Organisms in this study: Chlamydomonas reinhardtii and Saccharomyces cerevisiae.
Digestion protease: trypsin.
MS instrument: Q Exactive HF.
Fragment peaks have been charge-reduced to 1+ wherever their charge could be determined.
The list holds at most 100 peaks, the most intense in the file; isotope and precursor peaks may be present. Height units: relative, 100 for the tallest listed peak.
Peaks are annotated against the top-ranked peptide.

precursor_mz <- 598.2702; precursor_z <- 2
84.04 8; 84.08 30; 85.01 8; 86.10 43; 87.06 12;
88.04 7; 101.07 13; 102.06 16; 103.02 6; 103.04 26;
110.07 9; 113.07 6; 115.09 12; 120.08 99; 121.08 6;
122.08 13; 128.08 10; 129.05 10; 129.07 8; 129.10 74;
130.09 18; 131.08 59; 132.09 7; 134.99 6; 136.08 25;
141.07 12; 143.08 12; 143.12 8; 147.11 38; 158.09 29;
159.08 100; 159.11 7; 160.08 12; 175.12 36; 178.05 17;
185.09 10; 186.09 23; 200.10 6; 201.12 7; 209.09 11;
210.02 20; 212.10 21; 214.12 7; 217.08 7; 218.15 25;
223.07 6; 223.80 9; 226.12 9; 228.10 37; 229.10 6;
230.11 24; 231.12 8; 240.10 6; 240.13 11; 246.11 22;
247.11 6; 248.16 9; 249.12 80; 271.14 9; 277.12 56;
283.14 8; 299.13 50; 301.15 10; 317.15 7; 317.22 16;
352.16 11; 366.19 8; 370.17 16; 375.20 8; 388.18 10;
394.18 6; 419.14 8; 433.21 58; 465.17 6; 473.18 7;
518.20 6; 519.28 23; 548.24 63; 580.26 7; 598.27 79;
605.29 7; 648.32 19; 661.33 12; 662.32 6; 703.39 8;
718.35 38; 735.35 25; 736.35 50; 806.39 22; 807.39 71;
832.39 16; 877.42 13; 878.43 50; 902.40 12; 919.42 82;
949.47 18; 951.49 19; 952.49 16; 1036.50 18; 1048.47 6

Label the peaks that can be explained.
84.04 imm(E-18)
86.10 imm(L/I)
87.06 imm(N)
88.04 imm(D)
102.06 imm(E)
120.08 imm(F)
121.08 imm(F) isotope
158.09 y1-17
175.12 y1
249.12 a2
277.12 b2
433.21 y4
548.24 y5
598.27 parent^2
661.33 y6
718.35 y7
832.39 y8
902.40 y9-17
919.42 y9
1048.47 y10

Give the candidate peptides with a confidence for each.
FESNGIDGNSR
Confidence: confident, 99%
Could also be: none close

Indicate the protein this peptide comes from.
Protein arginine N-methyltransferase 1 (HMT1, P38074, Saccharomyces cerevisiae), residues 327 to 337.

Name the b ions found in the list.
b2.